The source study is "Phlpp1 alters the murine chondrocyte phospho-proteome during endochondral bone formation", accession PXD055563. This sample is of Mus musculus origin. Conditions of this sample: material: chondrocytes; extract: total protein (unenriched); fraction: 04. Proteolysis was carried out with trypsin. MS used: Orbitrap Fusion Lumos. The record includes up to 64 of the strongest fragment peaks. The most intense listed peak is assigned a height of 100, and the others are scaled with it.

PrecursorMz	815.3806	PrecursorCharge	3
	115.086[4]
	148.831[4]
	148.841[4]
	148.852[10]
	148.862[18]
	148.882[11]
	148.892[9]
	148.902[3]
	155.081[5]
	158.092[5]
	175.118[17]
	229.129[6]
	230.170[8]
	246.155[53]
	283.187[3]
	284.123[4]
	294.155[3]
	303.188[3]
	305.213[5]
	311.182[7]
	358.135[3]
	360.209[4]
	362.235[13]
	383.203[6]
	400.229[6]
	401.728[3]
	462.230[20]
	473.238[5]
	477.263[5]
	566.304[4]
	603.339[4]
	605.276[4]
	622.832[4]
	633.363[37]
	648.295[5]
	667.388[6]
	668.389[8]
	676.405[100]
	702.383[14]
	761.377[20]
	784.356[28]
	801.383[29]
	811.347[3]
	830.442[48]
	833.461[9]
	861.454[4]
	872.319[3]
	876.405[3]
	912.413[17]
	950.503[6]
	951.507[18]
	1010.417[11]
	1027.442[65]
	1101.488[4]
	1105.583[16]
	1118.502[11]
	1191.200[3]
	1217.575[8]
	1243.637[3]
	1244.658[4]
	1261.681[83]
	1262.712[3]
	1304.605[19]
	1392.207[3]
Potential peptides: {"(+304.21)-GDRC(+47.98)QDLSVNQDLADTDAR": 0.90}
Modifications: a TMTpro tag on the N-terminus and trioxidation on C4
Formula: C89[13C]7H159N29[15N]2O41S
Monoisotopic mass: 2443.1206 Da
Bond coverage: 15 of 18
Protein: Annexin A1 (Anxa1, P10107)
Species: Mus musculus
Precursor neutral mass: 2443.120 Da
Residues whose order the peaks leave open: N10-Q11, A14-D15, T16-D17
Peak assignments: b6 = 1027.442 | y2 = 246.155 | b3 = 633.363 | b4 = 784.356 | y7 = 761.377 | y4 = 462.230 | y12 = 1304.605 | b5 = 912.413 | y1 = 175.118 | b1 = 362.235 | b6-NH3 = 1010.417 | y10 = 1118.502 | y11 = 1217.575 | y2-NH3 = 229.129 | tag ion = 305.213 | y1-NH3 = 158.092 | b2 = 477.263 | y6 = 648.295 | b8-H2O(2+) = 605.276 | y10-NH3 = 1101.488 | y8 = 876.405 | int(NQD) = 358.135